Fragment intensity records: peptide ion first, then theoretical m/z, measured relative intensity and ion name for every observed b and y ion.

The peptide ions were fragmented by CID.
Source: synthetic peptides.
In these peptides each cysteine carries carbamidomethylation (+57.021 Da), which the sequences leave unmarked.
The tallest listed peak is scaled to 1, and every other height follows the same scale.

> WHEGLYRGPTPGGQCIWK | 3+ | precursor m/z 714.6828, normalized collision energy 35
227.098 : 0.003 b3 2+
303.657 : 0.001 y4 2+
324.146 : 0.223 b2
333.192 : 0.029 y2
393.682 : 0.001 b6 2+
446.276 : 0.007 y3
453.188 : 0.088 b3
471.733 : 0.011 b7 2+
473.234 : 0.049 y8 2+
500.243 : 0.003 b8 2+
510.210 : 0.008 b4
548.770 : 0.005 b9 2+
572.284 : 0.004 y10 2+
599.294 : 0.045 b10 2+
606.307 : 0.014 y4
623.294 : 0.024 b5
676.331 : 0.005 b12 2+
678.846 : 0.014 y12 2+
704.841 : 0.005 b13 2+
768.871 : 0.010 b14 2+
786.357 : 0.006 b6
791.387 : 0.011 y6
816.919 : 0.017 y14 2+
845.430 : 0.367 y15 2+
848.408 : 0.026 y7
848.886 : 0.026 b15 2+
905.428 : 0.024 b16 2+
909.951 : 1.000 y16 2+
942.458 : 0.032 b7
945.461 : 0.049 y8
978.481 : 0.044 y17 2+
998.468 : 0.030 b17 2+
1046.509 : 0.004 y9
1143.562 : 0.003 y10
1197.580 : 0.006 b10
1200.583 : 0.008 y11

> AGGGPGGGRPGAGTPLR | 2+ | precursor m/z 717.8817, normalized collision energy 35
243.109 : 0.007 b4
288.203 : 0.004 y2
334.167 : 0.002 b9 2+
340.162 : 0.011 b5
384.722 : 0.020 y8 2+
385.256 : 0.101 y3
397.183 : 0.025 b6
411.204 : 0.002 b11 2+
454.204 : 0.023 b7
462.772 : 0.011 y9 2+
475.234 : 0.009 b13 2+
486.303 : 0.026 y4
491.283 : 0.015 y10 2+
511.226 : 0.017 b8
519.794 : 0.025 y11 2+
525.757 : 0.027 b14 2+
543.325 : 0.062 y5
548.305 : 0.013 y12 2+
574.284 : 0.020 b15 2+
596.831 : 0.093 y13 2+
614.362 : 0.036 y6
625.342 : 0.070 y14 2+
630.826 : 0.015 b16 2+
653.852 : 0.088 y15 2+
667.327 : 0.420 b9
671.383 : 0.027 y7
682.363 : 0.029 y16 2+
764.380 : 0.018 b10
768.436 : 1.000 y8
821.401 : 0.027 b11
892.438 : 0.048 b12
924.537 : 0.003 y9
949.460 : 0.038 b13
981.559 : 0.001 y10
1038.580 : 0.004 y11
1050.508 : 0.265 b14
1095.602 : 0.002 y12
1147.560 : 0.005 b15
1260.644 : 0.258 b16

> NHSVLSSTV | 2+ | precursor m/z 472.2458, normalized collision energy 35
219.134 : 0.291 y2
252.109 : 0.026 b2
276.150 : 0.015 b5 2+
306.166 : 0.276 y3
319.666 : 0.015 b6 2+
339.141 : 0.017 b3
363.182 : 0.017 b7 2+
393.198 : 0.332 y4
413.706 : 1.000 b8 2+
415.224 : 0.008 y8 2+
438.210 : 0.153 b4
506.282 : 0.182 y5
551.294 : 0.768 b5
605.350 : 0.007 y6
638.326 : 0.510 b6
692.383 : 0.017 y7
725.358 : 0.339 b7
826.405 : 0.640 b8
829.441 : 0.002 y8

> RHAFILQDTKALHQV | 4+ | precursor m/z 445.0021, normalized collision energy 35
147.587 : 0.021 b2 2+
171.429 : 0.004 b4 3+
183.106 : 0.057 b3 2+
192.106 : 0.003 y3 2+
209.124 : 0.003 b5 3+
232.478 : 0.007 y6 3+
246.145 : 0.054 y2
256.640 : 0.125 b4 2+
266.161 : 0.015 y7 3+
284.166 : 0.016 y5 2+
294.167 : 0.133 b2
313.182 : 0.081 b5 2+
347.189 : 0.010 y9 3+
348.214 : 0.052 y6 2+
361.530 : 0.011 b9 3+
365.204 : 0.224 b3
369.724 : 0.094 b6 2+
383.204 : 0.078 y3
384.884 : 0.050 y10 3+
398.737 : 1.000 y7 2+
404.228 : 0.011 b10 3+
422.579 : 0.072 y11 3+
433.753 : 0.211 b7 2+
456.251 : 0.028 y8 2+
465.602 : 0.004 b12 3+
471.601 : 0.044 y12 3+
491.267 : 0.609 b8 2+
495.280 : 0.022 y13 3+
496.288 : 0.084 y4
511.288 : 0.311 b13 3+
512.273 : 0.369 b4
520.280 : 0.102 y9 2+
541.791 : 0.031 b9 2+
553.974 : 0.056 b14 3+
567.325 : 0.178 y5
576.822 : 0.418 y10 2+
605.838 : 0.013 b10 2+
625.357 : 0.356 b5
633.364 : 0.344 y11 2+
641.357 : 0.018 b11 2+
695.420 : 0.019 y6
697.899 : 0.095 b12 2+
706.898 : 0.066 y12 2+
738.441 : 0.145 b6
742.417 : 0.023 y13 2+
766.428 : 0.023 b13 2+
796.468 : 0.016 y7
810.946 : 0.001 y14 2+
830.458 : 0.001 b14 2+
866.500 : 0.011 b7
911.495 : 0.021 y8
981.526 : 0.005 b8
1039.553 : 0.003 y9
1082.574 : 0.003 b9
1152.637 : 0.001 y10

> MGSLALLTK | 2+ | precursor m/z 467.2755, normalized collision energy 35
147.113 : 0.017 y1
189.069 : 0.207 b2
237.668 : 0.002 y4 2+
248.160 : 0.160 y2
273.186 : 0.001 y5 2+
276.101 : 0.135 b3
329.729 : 0.010 y6 2+
361.245 : 0.235 y3
373.245 : 0.040 y7 2+
389.185 : 0.094 b4
401.755 : 0.006 y8 2+
460.222 : 0.083 b5
474.329 : 0.208 y4
545.366 : 0.571 y5
573.307 : 0.059 b6
658.450 : 0.249 y6
686.391 : 0.097 b7
745.482 : 0.540 y7
787.438 : 0.052 b8
802.503 : 1.000 y8

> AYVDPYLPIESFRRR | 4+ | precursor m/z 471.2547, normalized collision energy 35
166.114 : 0.001 y2 2+
175.119 : 0.009 y1
212.135 : 0.001 y4 3+
235.108 : 0.111 b2
241.145 : 0.002 y5 3+
244.164 : 0.003 y3 2+
284.160 : 0.003 y6 3+
317.698 : 0.001 y4 2+
331.220 : 0.004 y2
334.176 : 0.025 b3
354.205 : 0.500 y8 3+
361.214 : 0.007 y5 2+
425.736 : 0.010 y6 2+
446.254 : 0.010 y10 3+
449.203 : 0.024 b4
478.605 : 1.000 y11 3+
482.278 : 0.020 y7 2+
487.321 : 0.003 y3
530.804 : 0.029 y8 2+
546.256 : 0.035 b5
587.346 : 0.129 y9 2+
604.325 : 0.071 y14 3+
634.390 : 0.003 y4
668.878 : 0.028 y10 2+
709.319 : 0.265 b6
717.404 : 0.223 y11 2+
721.422 : 0.001 y5
774.918 : 0.028 y12 2+
822.403 : 0.059 b7
824.452 : 0.013 y13 2+
854.446 : 0.001 b14 2+
905.984 : 0.001 y14 2+
919.456 : 0.001 b8

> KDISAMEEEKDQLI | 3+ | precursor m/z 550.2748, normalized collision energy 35
179.110 : 0.001 b3 2+
222.626 : 0.001 b4 2+
244.129 : 0.008 b2
245.186 : 0.043 y2
258.145 : 0.002 b5 2+
323.665 : 0.006 b6 2+
357.213 : 0.023 b3
373.208 : 0.009 y6 2+
373.245 : 0.009 y3
388.186 : 0.033 b7 2+
437.729 : 0.024 y7 2+
444.245 : 0.017 b4
452.708 : 0.025 b8 2+
488.271 : 0.027 y4
502.251 : 0.029 y8 2+
515.282 : 0.059 b5
517.229 : 0.058 b9 2+
567.771 : 0.014 y9 2+
581.276 : 0.032 b10 2+
603.290 : 0.005 y10 2+
616.366 : 0.065 y5
638.790 : 0.025 b11 2+
646.323 : 0.080 b6
702.819 : 0.609 b12 2+
703.348 : 0.595 y12 2+
745.409 : 0.077 y6
759.361 : 1.000 b13 2+
775.365 : 0.062 b7
874.452 : 0.039 y7
904.408 : 0.022 b8
1003.494 : 0.015 y8
1033.451 : 0.019 b9
1134.535 : 0.001 y9
1161.546 : 0.006 b10
1276.573 : 0.002 b11
1292.604 : 0.001 y11

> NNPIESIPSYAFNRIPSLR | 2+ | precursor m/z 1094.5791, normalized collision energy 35
326.146 : 0.015 b3
375.235 : 0.014 y3
439.230 : 0.025 b4
472.288 : 0.178 y4
537.314 : 0.008 y9 2+
568.273 : 0.029 b5
585.372 : 0.105 y5
655.305 : 0.031 b6
662.362 : 0.007 y11 2+
710.888 : 0.189 y12 2+
741.473 : 0.023 y6
767.430 : 0.096 y13 2+
768.389 : 0.032 b7
802.397 : 0.092 b14 2+
810.946 : 1.000 y14 2+
855.516 : 0.029 y7
865.441 : 0.012 b8
875.468 : 0.063 y15 2+
932.010 : 0.025 y16 2+
950.981 : 0.074 b17 2+
1002.584 : 0.033 y8
1007.523 : 0.019 b18 2+
1073.621 : 0.128 y9
1115.537 : 0.009 b10
1186.574 : 0.009 b11
1236.685 : 0.034 y10
1323.717 : 0.015 y11
1420.770 : 0.236 y12
1447.685 : 0.010 b13
1533.854 : 0.029 y13
1603.786 : 0.222 b14
1620.886 : 0.027 y14
1716.870 : 0.130 b15
1749.928 : 0.015 y15
1813.923 : 0.003 b16
1863.012 : 0.006 y16
1900.955 : 0.016 b17